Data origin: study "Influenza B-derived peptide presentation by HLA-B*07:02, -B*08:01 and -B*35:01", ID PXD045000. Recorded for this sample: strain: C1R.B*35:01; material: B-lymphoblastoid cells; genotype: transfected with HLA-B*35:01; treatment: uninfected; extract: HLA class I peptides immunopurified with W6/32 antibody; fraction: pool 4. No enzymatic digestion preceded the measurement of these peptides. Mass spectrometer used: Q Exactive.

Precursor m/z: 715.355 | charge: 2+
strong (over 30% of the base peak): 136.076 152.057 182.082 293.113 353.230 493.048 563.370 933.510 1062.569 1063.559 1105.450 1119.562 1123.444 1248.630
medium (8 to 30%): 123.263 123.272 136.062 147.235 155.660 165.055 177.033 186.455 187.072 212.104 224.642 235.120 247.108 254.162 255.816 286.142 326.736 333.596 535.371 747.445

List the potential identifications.
RPVPLPSGEEGEY
Match probability: 0.99
Competing matches: -

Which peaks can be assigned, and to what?
| m/z | ion |
|---|---|
| 182.082 | y_1 |
| 254.162 | b_2 |
| 353.230 | b_3 |
| 563.370 | b_5 |
| 747.445 | b_7 |
| 933.510 | b_9 |
| 1062.569 | b_10 |
| 1119.562 | b_11 |
| 1248.630 | b_12 |
| 293.113 | y_2-18 |
| 535.371 | a_5 |
| 187.072 | internal GE |
| 136.076 | imm. Y |

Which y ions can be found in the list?
y1.